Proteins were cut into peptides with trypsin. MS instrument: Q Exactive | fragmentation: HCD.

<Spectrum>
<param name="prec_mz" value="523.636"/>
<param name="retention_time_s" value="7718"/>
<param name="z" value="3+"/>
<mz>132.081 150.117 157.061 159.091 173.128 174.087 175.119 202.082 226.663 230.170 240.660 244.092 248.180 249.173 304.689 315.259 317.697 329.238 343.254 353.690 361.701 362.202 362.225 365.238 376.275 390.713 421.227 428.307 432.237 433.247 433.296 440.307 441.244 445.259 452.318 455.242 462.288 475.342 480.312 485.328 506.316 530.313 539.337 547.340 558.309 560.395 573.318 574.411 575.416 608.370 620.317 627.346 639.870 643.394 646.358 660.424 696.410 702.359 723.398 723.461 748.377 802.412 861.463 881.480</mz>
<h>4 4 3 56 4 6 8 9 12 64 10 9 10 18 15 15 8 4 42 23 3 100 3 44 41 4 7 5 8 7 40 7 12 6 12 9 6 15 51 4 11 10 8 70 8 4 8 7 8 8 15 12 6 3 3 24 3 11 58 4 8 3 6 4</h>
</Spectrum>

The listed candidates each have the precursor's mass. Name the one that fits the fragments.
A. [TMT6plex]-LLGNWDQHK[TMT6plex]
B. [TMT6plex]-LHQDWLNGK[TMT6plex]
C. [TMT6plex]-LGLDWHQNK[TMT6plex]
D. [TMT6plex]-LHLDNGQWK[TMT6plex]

The answer is B. Matched b and y ions by option: 2 for A, 12 for B, 2 for C and 5 for D.

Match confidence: 99%
What each peak is: 159.091 is W immonium | 230.170 is tag ion | 240.660 is b2++ | 244.092 is internal QD | 304.689 is b3++ | 315.259 is a1+ | 343.254 is b1+ | 353.690 is b4-NH3++ | 362.202 is b4++ | 376.275 is y1+ | 433.296 is y2+ | 452.318 is a2+ | 455.242 is b5++ | 480.312 is b2+ | 530.313 is y3-NH3+ | 547.340 is y3+ | 608.370 is b3+ | 643.394 is y4-NH3+ | 660.424 is y4+ | 723.398 is b4+